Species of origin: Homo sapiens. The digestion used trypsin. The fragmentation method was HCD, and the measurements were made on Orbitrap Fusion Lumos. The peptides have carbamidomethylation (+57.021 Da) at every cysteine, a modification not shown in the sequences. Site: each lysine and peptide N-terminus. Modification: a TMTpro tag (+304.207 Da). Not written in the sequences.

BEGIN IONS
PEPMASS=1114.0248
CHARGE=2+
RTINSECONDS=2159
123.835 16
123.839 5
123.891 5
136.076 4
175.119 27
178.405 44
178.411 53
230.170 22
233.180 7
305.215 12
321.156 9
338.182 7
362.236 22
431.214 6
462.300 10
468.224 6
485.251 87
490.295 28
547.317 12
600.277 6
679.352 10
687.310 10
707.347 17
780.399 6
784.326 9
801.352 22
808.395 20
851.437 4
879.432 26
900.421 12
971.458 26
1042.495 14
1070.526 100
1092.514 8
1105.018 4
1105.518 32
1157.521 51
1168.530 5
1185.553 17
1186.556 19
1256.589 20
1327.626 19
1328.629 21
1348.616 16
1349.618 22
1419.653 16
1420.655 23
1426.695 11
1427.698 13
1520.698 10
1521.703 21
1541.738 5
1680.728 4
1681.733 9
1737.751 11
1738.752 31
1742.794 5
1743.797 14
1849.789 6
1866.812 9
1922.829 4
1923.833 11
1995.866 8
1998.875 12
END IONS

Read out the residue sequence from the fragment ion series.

The precursor has m/z 1114.0248 and charge 2+, which gives a neutral mass of 2226.035 Da.

The y ions, taken from the C-terminus, build up from water plus a proton (19.018):
y1 175.119: +156.101 = R
y2 338.182: +163.063 = Y
y3 485.251: +147.069 = F
y4 600.277: +115.026 = D
y5 687.310: +87.033 = S
y6 801.352: +114.042 = N
y7 900.421: +99.069 = V
y8 971.458: +71.037 = A
y9 1070.526: +99.068 = V
y10 1185.553: +115.027 = D
y11 1348.616: +163.063 = Y
y12 1419.653: +71.037 = A
y13 1520.698: +101.045 = T
y14 1680.728: +160.030 = C(+57.02)
y15 1737.751: +57.023 = G
What is left from the last y ion to MH+: 489.29 = maybe A + N, or G + Q, after taking off the terminal +304.21; order not shown

b ladder (N-terminus first), start = proton (1.007):
b1 362.236: +361.229 = G with the terminal +304.21
b2 490.295: +128.059 = Q
b3 547.317: +57.022 = G
b4 707.347: +160.030 = C(+57.02)
b5 808.395: +101.048 = T
b6 879.432: +71.037 = A
b7 1042.495: +163.063 = Y
b8 1157.521: +115.026 = D
b9 1256.589: +99.068 = V
b10 1327.626: +71.037 = A
b11 1426.695: +99.069 = V
b(n) 1742.794: +316.099 = an open gap
Gap between the last b ion and the whole peptide (MH+, less water): 466.24 = an open gap

Spectrum assigned to GQGCTAYDVAVNSDFYR (calc. 2226.034 Da).

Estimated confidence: 99%
Annotated peaks: 136.076: Imm-Y, 175.119: y1, 305.215: intact tag, 321.156: y2-NH3, 338.182: y2, 362.236: b1, 462.300: a2, 468.224: y3-NH3, 485.251: y3, 490.295: b2, 547.317: b3, 600.277: y4, 679.352: a4, 687.310: y5, 707.347: b4, 780.399: a5, 784.326: y6-NH3, 801.352: y6, 808.395: b5, 851.437: a6, 879.432: b6, 900.421: y7, 971.458: y8, 1042.495: b7, 1070.526: y9, 1105.018: precursor-H2O^2, 1105.518: precursor-NH3^2, 1157.521: b8, 1168.530: y10-NH3, 1185.553: y10, 1186.556: y10 isotope, 1256.589: b9, 1327.626: b10, 1328.629: b10 isotope, 1348.616: y11, 1349.618: y11 isotope, 1419.653: y12, 1420.655: y12 isotope, 1426.695: b11, 1427.698: b11 isotope, 1520.698: y13, 1680.728: y14, 1737.751: y15, 1742.794: b14